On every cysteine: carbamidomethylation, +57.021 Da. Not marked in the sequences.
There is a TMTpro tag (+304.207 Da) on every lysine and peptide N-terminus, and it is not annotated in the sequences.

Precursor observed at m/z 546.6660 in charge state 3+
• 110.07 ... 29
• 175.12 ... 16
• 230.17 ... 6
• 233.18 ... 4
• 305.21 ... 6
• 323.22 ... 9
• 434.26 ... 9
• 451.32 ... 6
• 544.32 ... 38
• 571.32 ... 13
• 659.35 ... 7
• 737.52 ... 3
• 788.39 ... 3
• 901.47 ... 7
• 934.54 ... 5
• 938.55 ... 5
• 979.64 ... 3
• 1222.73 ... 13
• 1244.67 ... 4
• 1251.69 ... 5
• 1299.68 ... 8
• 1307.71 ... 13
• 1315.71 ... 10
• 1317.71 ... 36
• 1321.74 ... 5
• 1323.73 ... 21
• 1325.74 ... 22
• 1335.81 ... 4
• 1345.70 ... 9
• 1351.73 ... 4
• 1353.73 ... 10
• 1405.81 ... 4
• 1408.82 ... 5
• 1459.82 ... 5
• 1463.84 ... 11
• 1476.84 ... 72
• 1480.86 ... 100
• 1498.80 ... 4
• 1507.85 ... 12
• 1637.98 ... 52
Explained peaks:
- y1 +R, 175.12
- y4 +QLQ, 544.32
- y5 +D, 659.35
- y6 +E, 788.39
- y7 +L, 901.47
- b1 +K, 737.52
- b3 +LE, 979.64
- b5 +DQ, 1222.73
- b6 +L, 1335.81
- precursor, 1637.98
- tag ion, 305.21
Peptide call: KLEDQLQR
Estimated confidence: 99%
Modified residues: only the fixed ones
Formula: C59[13C]14H126N16[15N]4O21
Monoisotopic mass: 1636.9757 Da
Error: +0.3 ppm
Explained intensity: 25%
Bonds covered: 7 of 7
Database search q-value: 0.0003
Species: Rattus norvegicus
Observed mass: 1636.976 Da

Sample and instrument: The sample derives from Rattus norvegicus. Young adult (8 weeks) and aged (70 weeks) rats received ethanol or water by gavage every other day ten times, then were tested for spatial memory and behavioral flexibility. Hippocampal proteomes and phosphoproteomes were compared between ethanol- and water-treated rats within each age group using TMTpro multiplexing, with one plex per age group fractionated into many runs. Sample details: material: hippocampus; time: aged (70 weeks old at start); tmt mix: ethanol gavage and water gavage rats; fraction: 17. The peptides result from digestion with trypsin. MS used: Q Exactive HF.